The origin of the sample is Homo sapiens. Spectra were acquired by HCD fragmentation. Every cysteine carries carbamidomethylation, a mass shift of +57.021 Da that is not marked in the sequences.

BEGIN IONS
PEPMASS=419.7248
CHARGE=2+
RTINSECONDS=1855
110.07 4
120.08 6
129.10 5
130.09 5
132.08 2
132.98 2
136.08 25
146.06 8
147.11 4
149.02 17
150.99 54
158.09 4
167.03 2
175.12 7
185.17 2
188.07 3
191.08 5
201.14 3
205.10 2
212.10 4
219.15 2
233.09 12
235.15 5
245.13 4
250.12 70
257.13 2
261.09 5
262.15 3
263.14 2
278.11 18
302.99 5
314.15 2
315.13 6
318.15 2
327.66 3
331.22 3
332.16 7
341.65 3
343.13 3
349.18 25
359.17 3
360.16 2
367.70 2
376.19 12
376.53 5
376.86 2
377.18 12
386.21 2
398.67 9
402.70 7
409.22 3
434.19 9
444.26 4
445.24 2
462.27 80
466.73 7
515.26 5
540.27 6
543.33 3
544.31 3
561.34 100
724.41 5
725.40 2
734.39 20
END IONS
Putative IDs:
  NYVLSSR (more likely than not)
  NYVISSR (less likely)
Neutral mass: 837.435 Da
Fragment matches for the leading candidate:
136.08 imm Y
158.09 y_1-NH3
175.12 y_1
235.15 internal-YV-CO
245.13 y_2-NH3
250.12 a_2
261.09 b_2-NH3
262.15 y_2
263.14 internal-YV
278.11 b_2
332.16 y_3-NH3
349.18 y_3
359.17 b_3-H2O
360.16 b_3-NH3
377.18 b_3
444.26 y_4-H2O
462.27 y_4
543.33 y_5-H2O
544.31 y_5-NH3
561.34 y_5
724.41 y_6